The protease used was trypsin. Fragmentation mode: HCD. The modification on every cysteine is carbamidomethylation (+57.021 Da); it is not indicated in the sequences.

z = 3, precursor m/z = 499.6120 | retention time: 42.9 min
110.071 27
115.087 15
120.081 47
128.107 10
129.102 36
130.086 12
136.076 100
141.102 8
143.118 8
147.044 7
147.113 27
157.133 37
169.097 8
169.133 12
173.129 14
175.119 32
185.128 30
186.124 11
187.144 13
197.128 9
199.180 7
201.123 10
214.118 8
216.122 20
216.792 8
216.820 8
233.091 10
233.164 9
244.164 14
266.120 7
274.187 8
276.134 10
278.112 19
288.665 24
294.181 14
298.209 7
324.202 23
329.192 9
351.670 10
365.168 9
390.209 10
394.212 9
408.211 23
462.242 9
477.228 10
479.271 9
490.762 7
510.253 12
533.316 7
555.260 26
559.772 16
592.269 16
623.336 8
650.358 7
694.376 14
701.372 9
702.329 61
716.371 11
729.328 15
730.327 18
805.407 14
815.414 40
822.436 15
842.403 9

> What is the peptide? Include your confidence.
KHVNPVQALSEFK (high)

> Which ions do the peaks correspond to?
147.113 (y_1), 294.181 (y_2), 510.253 (y_4), 623.336 (y_5), 694.376 (y_6), 822.436 (y_7), 479.271 (b_4), 288.665 (b_5^2), 129.102 (y_1-H2O), 130.086 (y_1-NH3), 805.407 (y_7-NH3), 462.242 (b_4-NH3), 329.192 (b_6-H2O^2), 110.071 (imm. H), 120.081 (imm. F)

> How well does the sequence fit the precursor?
That is an error of -0.4 ppm, since the calculated m/z is 499.6122.

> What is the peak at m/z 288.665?
The identity of the m/z 288.665 peak is b_5^2: the first 5 residues (KHVNP), charge 2+.